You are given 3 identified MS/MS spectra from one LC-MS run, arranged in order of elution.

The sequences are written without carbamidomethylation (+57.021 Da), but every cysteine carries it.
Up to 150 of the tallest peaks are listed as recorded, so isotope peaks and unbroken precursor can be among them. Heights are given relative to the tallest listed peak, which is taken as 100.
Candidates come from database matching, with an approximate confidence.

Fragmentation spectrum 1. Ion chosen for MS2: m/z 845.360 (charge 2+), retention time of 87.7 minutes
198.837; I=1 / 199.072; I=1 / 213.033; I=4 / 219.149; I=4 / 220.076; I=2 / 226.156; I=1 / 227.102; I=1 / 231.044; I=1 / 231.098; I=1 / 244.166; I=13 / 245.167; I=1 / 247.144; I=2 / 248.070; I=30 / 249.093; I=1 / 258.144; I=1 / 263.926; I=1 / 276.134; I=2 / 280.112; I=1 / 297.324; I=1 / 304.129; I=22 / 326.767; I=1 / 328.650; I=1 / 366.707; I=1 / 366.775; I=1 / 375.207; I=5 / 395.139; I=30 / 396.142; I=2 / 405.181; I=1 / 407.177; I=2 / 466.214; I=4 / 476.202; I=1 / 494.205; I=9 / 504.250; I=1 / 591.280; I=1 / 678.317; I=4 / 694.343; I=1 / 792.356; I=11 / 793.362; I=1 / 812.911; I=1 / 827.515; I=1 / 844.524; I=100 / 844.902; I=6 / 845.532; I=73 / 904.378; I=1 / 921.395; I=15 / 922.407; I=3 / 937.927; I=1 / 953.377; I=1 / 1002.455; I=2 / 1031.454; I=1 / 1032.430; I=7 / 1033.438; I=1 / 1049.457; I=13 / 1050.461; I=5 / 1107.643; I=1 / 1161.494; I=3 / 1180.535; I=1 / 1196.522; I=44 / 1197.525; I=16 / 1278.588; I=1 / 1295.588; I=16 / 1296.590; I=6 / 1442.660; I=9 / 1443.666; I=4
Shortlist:
* SCFVFQENSSEMPK	99%
Formula: C72H108N18O25S2
Theoretical neutral mass: 1688.7174 Da
Intensity explained: 54%
Taxon: Homo sapiens
Peak annotations:
ion	m/z
y2	244.166
y3	375.207
y4	504.250
y5	591.280
y6	678.317
y7	792.356
y8	921.395
y9	1049.457
y10	1196.522
y11	1295.588
y12	1442.660
b2	248.070
b3	395.139
b4	494.205
y2-H2O	226.156
y8-NH3	904.378
y9-H2O	1031.454
y9-NH3	1032.430
b4-H2O	476.202
a2	220.076
a4	466.214
int(FV-CO)	219.149
int(FV)	247.144
int(FQ)	276.134
int(CFV)	407.177
y2 iso1	245.167
b3 iso1	396.142
y7 iso1	793.362
y8 iso1	922.407
y9-NH3 iso1	1033.438
y9 iso1	1050.461
y10 iso1	1197.525
y11 iso1	1296.590
y12 iso1	1443.666

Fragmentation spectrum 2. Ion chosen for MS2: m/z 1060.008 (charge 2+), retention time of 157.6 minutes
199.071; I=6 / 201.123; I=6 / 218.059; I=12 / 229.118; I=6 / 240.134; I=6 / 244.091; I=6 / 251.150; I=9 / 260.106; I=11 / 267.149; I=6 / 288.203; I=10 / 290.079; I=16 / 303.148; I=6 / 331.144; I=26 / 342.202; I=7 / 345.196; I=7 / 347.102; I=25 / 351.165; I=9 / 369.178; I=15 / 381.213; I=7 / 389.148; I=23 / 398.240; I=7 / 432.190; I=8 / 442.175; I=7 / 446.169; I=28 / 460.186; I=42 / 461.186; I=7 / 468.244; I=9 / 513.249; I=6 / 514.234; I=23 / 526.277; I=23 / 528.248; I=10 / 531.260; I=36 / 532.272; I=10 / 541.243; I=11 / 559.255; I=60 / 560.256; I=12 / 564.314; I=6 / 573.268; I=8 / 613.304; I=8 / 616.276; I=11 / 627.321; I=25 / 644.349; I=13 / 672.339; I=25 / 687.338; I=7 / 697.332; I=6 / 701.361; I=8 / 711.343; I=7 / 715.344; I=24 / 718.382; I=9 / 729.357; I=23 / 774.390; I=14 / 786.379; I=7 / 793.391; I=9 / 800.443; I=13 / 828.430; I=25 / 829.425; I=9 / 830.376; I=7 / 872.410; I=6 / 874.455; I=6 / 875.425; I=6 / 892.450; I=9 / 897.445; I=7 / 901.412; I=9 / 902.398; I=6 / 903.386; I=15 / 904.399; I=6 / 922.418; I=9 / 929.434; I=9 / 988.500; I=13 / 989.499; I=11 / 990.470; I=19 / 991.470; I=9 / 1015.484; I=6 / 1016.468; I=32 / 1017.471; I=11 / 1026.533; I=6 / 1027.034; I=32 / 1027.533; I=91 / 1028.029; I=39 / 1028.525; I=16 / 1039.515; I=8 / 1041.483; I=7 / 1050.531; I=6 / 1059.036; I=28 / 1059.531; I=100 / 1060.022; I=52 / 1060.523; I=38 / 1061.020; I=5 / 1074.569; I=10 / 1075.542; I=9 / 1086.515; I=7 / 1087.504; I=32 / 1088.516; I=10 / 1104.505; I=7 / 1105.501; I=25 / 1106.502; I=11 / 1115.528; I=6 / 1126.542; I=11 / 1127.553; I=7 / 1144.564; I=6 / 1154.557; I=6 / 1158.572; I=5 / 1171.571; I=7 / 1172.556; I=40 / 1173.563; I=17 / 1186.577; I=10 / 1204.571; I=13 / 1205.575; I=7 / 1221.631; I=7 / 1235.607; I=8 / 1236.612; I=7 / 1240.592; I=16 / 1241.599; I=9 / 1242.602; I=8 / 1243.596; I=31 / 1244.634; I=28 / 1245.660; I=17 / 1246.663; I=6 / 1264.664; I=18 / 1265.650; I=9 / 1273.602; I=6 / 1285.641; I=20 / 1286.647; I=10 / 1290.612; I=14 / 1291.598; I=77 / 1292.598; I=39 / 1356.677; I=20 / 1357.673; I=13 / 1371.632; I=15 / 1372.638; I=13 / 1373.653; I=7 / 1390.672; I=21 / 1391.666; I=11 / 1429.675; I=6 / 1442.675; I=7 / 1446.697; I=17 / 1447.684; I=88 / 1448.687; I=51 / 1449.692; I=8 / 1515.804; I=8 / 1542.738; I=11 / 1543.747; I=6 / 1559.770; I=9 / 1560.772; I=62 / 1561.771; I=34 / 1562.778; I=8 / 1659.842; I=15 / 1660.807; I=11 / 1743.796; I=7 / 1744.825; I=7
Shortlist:
* LGCEVLGVSVDSQ(deam)FTHLAW	99%
Formula: C95H143N23O30S
Theoretical neutral mass: 2118.0092 Da
Intensity explained: 43%
Taxon: Homo sapiens
Peak annotations:
ion	m/z
y4	526.277
y5	627.321
y6	774.390
y8	990.470
y9	1105.501
y10	1204.571
y11	1291.598
y12	1390.672
y13	1447.684
y14	1560.772
y15	1659.842
b3	331.144
b4	460.186
b5	559.255
b6	672.339
b7	729.357
b8	828.430
y11-H2O	1273.602
y13-H2O	1429.675
y13-H2O++	715.344
b4-H2O	442.175
b5-H2O	541.243
b7-H2O	711.343
b9-H2O	897.445
a3	303.148
a4	432.190
a5	531.260
a6	644.349
int(EV-CO)	201.123
int(GC)	218.059
int(EV)	229.118
int(HL)	251.150
int(CE)	290.079
int(EVL)	342.202
int(GCE)	347.102
int(CEV)	389.148
int(GCEV)	446.169
b4 iso1	461.186
b5 iso1	560.256
y8 iso1	991.470
y9 iso1	1106.502
y10 iso1	1205.575
y11 iso1	1292.598
y12 iso1	1391.666
y13 iso1	1448.687
y13 iso2	1449.692
y14 iso1	1561.771
y14 iso2	1562.778

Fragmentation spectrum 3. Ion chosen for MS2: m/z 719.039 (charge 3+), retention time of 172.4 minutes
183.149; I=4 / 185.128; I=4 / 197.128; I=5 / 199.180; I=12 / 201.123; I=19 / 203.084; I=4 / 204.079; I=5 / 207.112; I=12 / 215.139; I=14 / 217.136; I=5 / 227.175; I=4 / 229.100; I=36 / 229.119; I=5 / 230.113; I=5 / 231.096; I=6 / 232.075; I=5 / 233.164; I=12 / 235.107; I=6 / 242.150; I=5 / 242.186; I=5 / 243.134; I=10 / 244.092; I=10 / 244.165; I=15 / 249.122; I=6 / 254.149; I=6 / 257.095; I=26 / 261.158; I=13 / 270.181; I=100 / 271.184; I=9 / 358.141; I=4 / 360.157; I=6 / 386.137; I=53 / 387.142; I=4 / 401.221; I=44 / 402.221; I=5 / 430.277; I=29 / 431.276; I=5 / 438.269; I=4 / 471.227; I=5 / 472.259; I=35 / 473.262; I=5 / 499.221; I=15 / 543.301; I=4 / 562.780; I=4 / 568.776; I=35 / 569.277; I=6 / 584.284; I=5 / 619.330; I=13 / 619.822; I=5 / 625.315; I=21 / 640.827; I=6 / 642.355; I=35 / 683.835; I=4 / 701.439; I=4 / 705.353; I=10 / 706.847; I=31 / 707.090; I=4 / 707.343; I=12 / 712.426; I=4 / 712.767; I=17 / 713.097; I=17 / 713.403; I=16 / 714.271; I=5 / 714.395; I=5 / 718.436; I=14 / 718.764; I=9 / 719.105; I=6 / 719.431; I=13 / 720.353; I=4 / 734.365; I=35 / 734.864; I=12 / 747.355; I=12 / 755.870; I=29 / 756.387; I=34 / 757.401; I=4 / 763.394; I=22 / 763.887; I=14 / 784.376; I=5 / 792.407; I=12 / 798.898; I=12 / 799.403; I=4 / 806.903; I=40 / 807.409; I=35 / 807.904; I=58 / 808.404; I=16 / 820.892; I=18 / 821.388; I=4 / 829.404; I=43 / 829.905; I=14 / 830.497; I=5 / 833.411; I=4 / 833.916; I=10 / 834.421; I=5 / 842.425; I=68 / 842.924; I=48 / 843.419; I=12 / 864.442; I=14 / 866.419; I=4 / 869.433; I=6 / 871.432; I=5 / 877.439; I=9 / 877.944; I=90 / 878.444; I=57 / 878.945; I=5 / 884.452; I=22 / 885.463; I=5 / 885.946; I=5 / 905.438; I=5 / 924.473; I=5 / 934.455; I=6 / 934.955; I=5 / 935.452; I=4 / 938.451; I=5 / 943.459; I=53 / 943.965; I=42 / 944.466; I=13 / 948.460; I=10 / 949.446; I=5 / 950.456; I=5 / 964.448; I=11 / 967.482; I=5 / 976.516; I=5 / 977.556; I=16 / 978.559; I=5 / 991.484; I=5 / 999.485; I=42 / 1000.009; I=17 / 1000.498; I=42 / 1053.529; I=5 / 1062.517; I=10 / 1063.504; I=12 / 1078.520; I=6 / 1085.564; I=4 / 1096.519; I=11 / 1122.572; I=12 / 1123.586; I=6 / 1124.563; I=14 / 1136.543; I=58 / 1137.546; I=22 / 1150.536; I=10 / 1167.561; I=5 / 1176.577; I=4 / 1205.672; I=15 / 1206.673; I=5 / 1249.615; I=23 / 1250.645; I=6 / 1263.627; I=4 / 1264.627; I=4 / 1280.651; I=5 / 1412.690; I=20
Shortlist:
* (carb)-LLMAASIYLHDQNPDAALR	99%
Formula: C94H151N27O29S
Theoretical neutral mass: 2154.0892 Da
Intensity explained: 55%
Taxon: Homo sapiens
Peak annotations:
ion	m/z
y4	430.277
y6	642.355
y8	884.452
y9	999.485
y10	1136.543
y10++	568.776
y11	1249.615
y11++	625.315
y12	1412.690
y12++	706.847
y13++	763.394
y14++	806.903
y15++	842.425
y16++	877.944
y17++	943.459
y18++	1000.009
b2	270.181
b3	401.221
b4	472.259
b5	543.301
b17++	934.455
y15-H2O++	833.411
y15-NH3++	833.916
y16-NH3++	869.433
y18-NH3++	991.484
a2	242.186
int(AL)	185.128
int(SI)	201.123
int(MA)	203.084
int(AAS)	230.113
int(DQ)	244.092
b2 iso1	271.184
b3 iso1	402.221
y4 iso1	431.276
b4 iso1	473.262
y10++ iso1	569.277
y12++ iso1	707.343
y14++ iso1	807.409
y14++ iso2	807.904
y14++ iso3	808.404
y15-NH3++ iso1	834.421
y15++ iso1	842.924
y15++ iso2	843.419
y16++ iso1	878.444
y16++ iso2	878.945
y8 iso1	885.463
b17++ iso1	934.955
b17++ iso2	935.452
y17++ iso1	943.965
y17++ iso2	944.466
y10 iso1	1137.546

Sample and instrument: Taxonomy: Homo sapiens. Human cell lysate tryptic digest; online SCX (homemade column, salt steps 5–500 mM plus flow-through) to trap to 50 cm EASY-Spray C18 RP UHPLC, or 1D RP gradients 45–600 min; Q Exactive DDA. Recorded for this sample: run type: fraction series; material: cell lysate tryptic digest; method: 2D SCX-RP UHPLC-MS/MS, long gradients; fraction: SCX 20 mM salt step. Fragmented by HCD.